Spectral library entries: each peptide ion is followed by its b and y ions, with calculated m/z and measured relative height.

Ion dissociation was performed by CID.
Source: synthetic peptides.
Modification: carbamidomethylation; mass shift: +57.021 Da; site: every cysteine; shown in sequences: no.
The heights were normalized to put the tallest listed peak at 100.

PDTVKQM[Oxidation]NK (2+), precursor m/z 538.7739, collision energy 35
mass 490.247, h 100, ion y8 2+
mass 432.734, h 99, ion y7 2+
mass 664.345, h 41, ion y5
mass 864.461, h 19, ion y7
mass 314.135, h 18, ion b3
mass 213.087, h 17, ion b2
mass 413.203, h 16, ion b4
mass 763.413, h 11, ion y6
mass 408.191, h 10, ion y3
mass 465.721, h 10, ion b8 2+
mass 930.435, h 9, ion b8
mass 332.676, h 7, ion y5 2+
mass 669.357, h 7, ion b6
mass 382.210, h 6, ion y6 2+
mass 261.156, h 5, ion y2
mass 816.392, h 4, ion b7
mass 979.488, h 4, ion y8

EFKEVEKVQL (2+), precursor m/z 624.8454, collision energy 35
mass 616.366, h 100, ion y5
mass 559.298, h 67, ion b9 2+
mass 989.530, h 60, ion b8
mass 487.324, h 37, ion y4
mass 762.367, h 33, ion b6
mass 633.324, h 31, ion b5
mass 890.462, h 29, ion b7
mass 715.435, h 27, ion y6
mass 560.324, h 26, ion y9 2+
mass 534.256, h 22, ion b4
mass 844.477, h 17, ion y7
mass 260.160, h 14, ion y2
mass 972.572, h 13, ion y8
mass 405.213, h 9, ion b3
mass 359.229, h 8, ion y3
mass 495.269, h 8, ion b8 2+
mass 277.118, h 5, ion b2
mass 445.735, h 5, ion b7 2+
mass 358.221, h 3, ion y6 2+
mass 422.742, h 3, ion y7 2+
mass 381.687, h 2, ion b6 2+
mass 1119.641, h 2, ion y9
mass 1117.589, h 1, ion b9

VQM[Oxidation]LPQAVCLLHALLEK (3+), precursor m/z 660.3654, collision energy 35
mass 876.481, h 100, ion y15 2+
mass 746.421, h 47, ion y13 2+
mass 802.963, h 24, ion y14 2+
mass 228.134, h 7, ion b2
mass 375.170, h 5, ion b3
mass 488.254, h 4, ion b4
mass 633.866, h 4, ion y11 2+
mass 713.365, h 3, ion b6
mass 548.813, h 2, ion y9 2+
mass 585.307, h 2, ion b5
mass 710.420, h 2, ion y6
mass 573.361, h 1, ion y5
mass 598.347, h 1, ion y10 2+
mass 697.895, h 1, ion y12 2+
mass 1096.618, h 1, ion y9

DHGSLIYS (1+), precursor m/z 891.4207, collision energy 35
mass 786.378, h 100, ion b7
mass 623.315, h 75, ion b6
mass 510.231, h 18, ion b5
mass 776.394, h 6, ion y7
mass 397.147, h 3, ion b4
mass 639.335, h 3, ion y6
mass 310.115, h 1, ion b3

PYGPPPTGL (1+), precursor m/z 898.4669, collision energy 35
mass 581.329, h 100, ion y6
mass 638.351, h 82, ion y7
mass 484.277, h 64, ion y5
mass 767.372, h 18, ion b8
mass 710.351, h 11, ion b7
mass 387.224, h 9, ion y4
mass 801.414, h 7, ion y8
mass 512.250, h 5, ion b5
mass 609.303, h 3, ion b6
mass 415.198, h 2, ion b4

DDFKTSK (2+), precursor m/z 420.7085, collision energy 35
mass 305.682, h 100, ion y5 2+
mass 363.195, h 50, ion y6 2+
mass 610.356, h 44, ion y5
mass 335.193, h 21, ion y3
mass 463.287, h 16, ion y4
mass 231.061, h 15, ion b2
mass 694.304, h 6, ion b6
mass 147.113, h 5, ion y1
mass 234.145, h 5, ion y2
mass 378.130, h 3, ion b3
mass 607.272, h 3, ion b5
mass 506.225, h 2, ion b4
mass 725.383, h 2, ion y6
mass 232.147, h 1, ion y4 2+

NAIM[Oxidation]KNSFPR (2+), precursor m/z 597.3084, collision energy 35
mass 504.768, h 100, ion y8 2+
mass 895.445, h 92, ion y7
mass 620.315, h 67, ion y5
mass 748.410, h 58, ion y6
mass 540.287, h 50, ion y9 2+
mass 299.171, h 42, ion b3
mass 272.172, h 33, ion y2
mass 419.240, h 25, ion y3
mass 448.226, h 25, ion y7 2+
mass 506.272, h 25, ion y4
mass 446.207, h 17, ion b4
mass 922.445, h 17, ion b8
mass 1008.530, h 17, ion y8

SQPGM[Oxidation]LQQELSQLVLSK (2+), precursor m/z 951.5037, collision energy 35
mass 843.958, h 100, ion y15 2+
mass 347.229, h 2, ion y3
mass 774.472, h 2, ion y7
mass 887.556, h 2, ion y8
mass 1144.657, h 2, ion y10
mass 1272.716, h 2, ion y11
mass 1385.800, h 2, ion y12
mass 1555.778, h 2, ion b14
mass 1686.909, h 2, ion y15
mass 1016.599, h 1, ion y9
mass 1128.535, h 1, ion b10

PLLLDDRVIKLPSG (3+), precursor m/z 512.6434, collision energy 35
mass 663.393, h 100, ion y12 2+
mass 492.795, h 87, ion y9 2+
mass 719.935, h 25, ion y13 2+
mass 552.339, h 19, ion b5
mass 606.851, h 11, ion y11 2+
mass 435.282, h 9, ion y8 2+
mass 211.144, h 8, ion b2
mass 260.124, h 6, ion y3
mass 324.228, h 4, ion b3
mass 550.309, h 4, ion y10 2+
mass 373.208, h 2, ion y4
mass 437.312, h 2, ion b4
mass 582.361, h 2, ion b10 2+
mass 638.903, h 2, ion b11 2+
mass 730.945, h 2, ion b13 2+
mass 412.237, h 1, ion b7 2+
mass 461.771, h 1, ion b8 2+
mass 501.303, h 1, ion y5
mass 667.366, h 1, ion b6
mass 713.456, h 1, ion y7

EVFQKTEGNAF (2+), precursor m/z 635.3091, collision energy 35
mass 552.770, h 100, ion b10 2+
mass 521.254, h 89, ion y9 2+
mass 766.373, h 58, ion y7
mass 1041.500, h 38, ion y9
mass 862.430, h 23, ion b7
mass 894.432, h 23, ion y8
mass 504.245, h 19, ion b4
mass 237.123, h 15, ion y2
mass 1033.495, h 15, ion b9
mass 408.188, h 11, ion y4
mass 517.251, h 9, ion b9 2+
mass 537.230, h 9, ion y5
mass 229.118, h 8, ion b2
mass 733.388, h 8, ion b6
mass 1104.532, h 8, ion b10
mass 376.187, h 6, ion b3
mass 447.719, h 6, ion y8 2+
mass 919.452, h 4, ion b8
mass 351.166, h 2, ion y3

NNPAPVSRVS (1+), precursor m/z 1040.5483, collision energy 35
mass 935.506, h 100, ion b9
mass 836.437, h 93, ion b8
mass 812.462, h 56, ion y8
mass 644.373, h 15, ion y6
mass 926.505, h 15, ion y9
mass 494.236, h 9, ion b5
mass 448.251, h 4, ion y4
mass 361.219, h 3, ion y3
mass 547.320, h 3, ion y5
mass 680.336, h 3, ion b7
mass 715.410, h 3, ion y7
mass 326.146, h 2, ion b3
mass 397.183, h 2, ion b4
mass 593.304, h 2, ion b6

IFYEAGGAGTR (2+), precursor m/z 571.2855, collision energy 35
mass 881.411, h 100, ion y9
mass 518.268, h 64, ion y6
mass 589.305, h 44, ion y7
mass 553.266, h 32, ion b4
mass 718.348, h 29, ion y8
mass 261.160, h 28, ion b2
mass 624.303, h 24, ion b5
mass 441.209, h 22, ion y9 2+
mass 461.247, h 20, ion y5
mass 333.188, h 15, ion y3
mass 514.743, h 13, ion y10 2+
mass 809.383, h 12, ion b8
mass 424.223, h 11, ion b3
mass 681.324, h 11, ion b6
mass 404.225, h 6, ion y4
mass 276.167, h 5, ion y2
mass 1028.480, h 5, ion y10
mass 738.346, h 4, ion b7
mass 866.404, h 4, ion b9
mass 175.119, h 3, ion y1
mass 967.452, h 2, ion b10

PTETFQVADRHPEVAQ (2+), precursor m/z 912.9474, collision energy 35
mass 839.913, h 100, ion b15 2+
mass 804.394, h 67, ion b14 2+
mass 1282.617, h 49, ion b11
mass 754.860, h 41, ion b13 2+
mass 836.437, h 31, ion y7
mass 989.457, h 19, ion b9
mass 1022.501, h 16, ion y9
mass 543.277, h 12, ion y5
mass 1145.559, h 11, ion b10
mass 951.464, h 9, ion y8
mass 1121.570, h 9, ion y10
mass 690.339, h 8, ion b12 2+
mass 803.393, h 6, ion b7
mass 704.325, h 5, ion b6
mass 749.376, h 5, ion y13 2+
mass 813.897, h 5, ion y14 2+
mass 1249.628, h 5, ion y11
mass 641.812, h 4, ion b11 2+
mass 680.336, h 4, ion y6
mass 864.421, h 3, ion y15 2+
mass 874.430, h 3, ion b8
mass 1396.697, h 3, ion y12
mass 576.266, h 2, ion b5
mass 328.150, h 1, ion b3
mass 698.852, h 1, ion y12 2+
mass 1379.670, h 1, ion b12

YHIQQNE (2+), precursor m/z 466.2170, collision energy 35
mass 670.331, h 100, ion b5
mass 542.272, h 72, ion b4
mass 784.374, h 69, ion b6
mass 392.690, h 61, ion b6 2+
mass 262.103, h 57, ion y2
mass 390.162, h 50, ion y3
mass 414.214, h 38, ion b3
mass 384.685, h 28, ion y6 2+
mass 148.060, h 22, ion y1
mass 301.130, h 18, ion b2
mass 518.221, h 17, ion y4
mass 631.305, h 10, ion y5
mass 335.669, h 6, ion b5 2+
mass 768.363, h 4, ion y6